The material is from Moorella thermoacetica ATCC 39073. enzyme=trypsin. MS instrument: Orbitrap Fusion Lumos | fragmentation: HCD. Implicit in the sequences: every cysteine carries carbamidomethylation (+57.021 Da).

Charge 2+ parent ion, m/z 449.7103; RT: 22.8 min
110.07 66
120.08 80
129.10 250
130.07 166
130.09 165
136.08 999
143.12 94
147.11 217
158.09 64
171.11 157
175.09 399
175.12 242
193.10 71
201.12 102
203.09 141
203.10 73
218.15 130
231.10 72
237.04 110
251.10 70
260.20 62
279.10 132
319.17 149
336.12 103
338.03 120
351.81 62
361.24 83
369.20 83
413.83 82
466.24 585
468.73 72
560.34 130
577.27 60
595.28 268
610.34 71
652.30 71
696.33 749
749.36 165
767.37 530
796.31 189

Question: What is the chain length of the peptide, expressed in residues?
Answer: Number of residues: 8.

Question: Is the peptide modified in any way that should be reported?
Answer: The answer is no.

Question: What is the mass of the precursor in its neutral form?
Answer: 897.406 Da, obtained as 2 × (m/z − 1.00728).

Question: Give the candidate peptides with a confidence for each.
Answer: MATEFGSR (99%)

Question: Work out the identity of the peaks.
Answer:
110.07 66 ?
120.08 80 F immonium
129.10 250 ?
130.07 166 ?
130.09 165 ?
136.08 999 ?
143.12 94 ?
147.11 217 ?
158.09 64 y(1)-NH3
171.11 157 ?
175.09 399 a(2)
175.12 242 y(1)
193.10 71 ?
201.12 102 ?
203.09 141 b(2)
203.10 73 TE-CO internal
218.15 130 ?
231.10 72 TE internal
237.04 110 ?
251.10 70 ?
260.20 62 ?
279.10 132 ?
319.17 149 y(3)
336.12 103 ?
338.03 120 ?
351.81 62 ?
361.24 83 ?
369.20 83 ?
413.83 82 ?
466.24 585 y(4)
468.73 72 ?
560.34 130 ?
577.27 60 y(5)-H2O
595.28 268 y(5)
610.34 71 ?
652.30 71 ?
696.33 749 y(6)
749.36 165 y(7)-H2O
767.37 530 y(7)
796.31 189 ?

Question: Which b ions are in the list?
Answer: b2.

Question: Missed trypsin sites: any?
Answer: No site was missed.

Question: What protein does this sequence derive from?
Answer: Purine nucleoside phosphorylase (Moth_0856, Q2RK66), residues 163 to 170 (not unique: other genes encoding it, 2).